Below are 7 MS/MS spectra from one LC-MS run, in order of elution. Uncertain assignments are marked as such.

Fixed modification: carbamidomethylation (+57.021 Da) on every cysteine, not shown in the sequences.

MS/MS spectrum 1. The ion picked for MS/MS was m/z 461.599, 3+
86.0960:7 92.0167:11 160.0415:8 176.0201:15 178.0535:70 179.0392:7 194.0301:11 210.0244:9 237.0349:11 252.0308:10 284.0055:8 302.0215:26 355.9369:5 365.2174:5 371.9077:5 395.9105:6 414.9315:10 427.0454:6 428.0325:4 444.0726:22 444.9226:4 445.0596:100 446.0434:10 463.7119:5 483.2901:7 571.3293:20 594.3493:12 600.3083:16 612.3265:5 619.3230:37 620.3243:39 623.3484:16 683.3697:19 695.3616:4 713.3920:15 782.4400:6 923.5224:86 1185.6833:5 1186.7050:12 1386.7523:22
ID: TVRENIVNGKPR
Posterior probability: 0.75
Could also be: none in contention
Peaks accounted for: 571.3293 [y5]; 600.3083 [b5]; 713.3920 [b6]; 86.0960 [Imm-L/I]

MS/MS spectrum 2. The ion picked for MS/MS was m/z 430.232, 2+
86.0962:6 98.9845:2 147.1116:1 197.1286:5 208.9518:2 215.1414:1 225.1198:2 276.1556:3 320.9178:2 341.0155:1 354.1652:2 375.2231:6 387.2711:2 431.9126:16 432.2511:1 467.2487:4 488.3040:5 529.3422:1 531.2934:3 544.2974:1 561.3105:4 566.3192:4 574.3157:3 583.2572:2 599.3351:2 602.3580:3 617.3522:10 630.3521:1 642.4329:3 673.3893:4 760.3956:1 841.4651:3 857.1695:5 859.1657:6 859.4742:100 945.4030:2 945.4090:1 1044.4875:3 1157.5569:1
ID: VADAAGVEK
Posterior probability: 0.85
Could also be: none in contention
Peaks accounted for: 147.1116 [y1]; 276.1556 [y2]; 375.2231 [y3]; 432.2511 [y4]; 574.3157 [y6]; 760.3956 [y8]

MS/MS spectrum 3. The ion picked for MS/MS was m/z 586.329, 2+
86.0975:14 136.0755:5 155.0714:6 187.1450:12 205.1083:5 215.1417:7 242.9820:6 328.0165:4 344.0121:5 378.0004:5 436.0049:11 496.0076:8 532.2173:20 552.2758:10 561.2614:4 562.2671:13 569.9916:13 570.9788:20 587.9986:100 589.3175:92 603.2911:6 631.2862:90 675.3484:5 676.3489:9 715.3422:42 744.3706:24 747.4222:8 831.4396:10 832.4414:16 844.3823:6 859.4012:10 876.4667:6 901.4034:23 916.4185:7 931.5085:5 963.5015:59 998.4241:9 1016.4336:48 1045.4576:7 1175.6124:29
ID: no reliable match

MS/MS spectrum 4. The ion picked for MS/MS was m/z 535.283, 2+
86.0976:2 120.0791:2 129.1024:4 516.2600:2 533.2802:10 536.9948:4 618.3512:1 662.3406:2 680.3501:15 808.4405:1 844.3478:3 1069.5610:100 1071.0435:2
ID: not identified

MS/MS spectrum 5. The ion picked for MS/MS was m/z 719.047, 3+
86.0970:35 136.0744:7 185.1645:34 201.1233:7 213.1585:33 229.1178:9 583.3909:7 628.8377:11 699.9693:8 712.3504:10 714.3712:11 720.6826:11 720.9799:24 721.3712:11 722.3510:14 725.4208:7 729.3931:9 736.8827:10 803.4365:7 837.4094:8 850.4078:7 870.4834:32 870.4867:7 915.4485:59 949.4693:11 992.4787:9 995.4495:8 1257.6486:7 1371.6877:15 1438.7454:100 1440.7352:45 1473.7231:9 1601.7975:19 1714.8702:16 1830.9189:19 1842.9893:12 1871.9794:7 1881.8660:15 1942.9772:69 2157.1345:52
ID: unknown

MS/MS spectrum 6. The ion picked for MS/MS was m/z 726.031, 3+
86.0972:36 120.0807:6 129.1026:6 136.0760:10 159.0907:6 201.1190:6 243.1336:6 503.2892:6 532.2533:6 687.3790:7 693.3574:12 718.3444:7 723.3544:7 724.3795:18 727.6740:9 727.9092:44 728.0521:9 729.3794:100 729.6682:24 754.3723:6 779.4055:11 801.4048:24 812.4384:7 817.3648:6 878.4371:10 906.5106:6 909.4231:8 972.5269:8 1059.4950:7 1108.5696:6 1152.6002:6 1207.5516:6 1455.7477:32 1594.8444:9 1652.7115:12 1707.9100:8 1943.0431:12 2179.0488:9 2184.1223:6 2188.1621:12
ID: unknown

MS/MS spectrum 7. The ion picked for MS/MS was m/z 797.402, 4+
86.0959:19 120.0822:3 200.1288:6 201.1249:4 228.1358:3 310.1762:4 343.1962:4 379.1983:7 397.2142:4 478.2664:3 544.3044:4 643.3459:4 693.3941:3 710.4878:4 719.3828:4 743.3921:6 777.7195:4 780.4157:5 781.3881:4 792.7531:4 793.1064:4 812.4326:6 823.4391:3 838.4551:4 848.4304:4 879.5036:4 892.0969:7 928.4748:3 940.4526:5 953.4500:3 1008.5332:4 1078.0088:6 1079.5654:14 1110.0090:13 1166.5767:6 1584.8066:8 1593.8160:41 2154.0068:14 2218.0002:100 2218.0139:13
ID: unknown

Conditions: The sample under study is from Pseudomonas fluorescens. Pseudomonas fluorescens isolates from an apple packhouse that inhibit Listeria on solid media were profiled by whole-cell lysate proteomics to compare secretion system proteins, especially the type VI secretion system, among strains. Four strains were analysed. Sample details: material: cells; medium: BHI broth; time: 24 h growth; extract: whole-cell lysate, tryptic digest. The digesting enzyme was trypsin. For these measurements the instrument was TripleTOF 6600.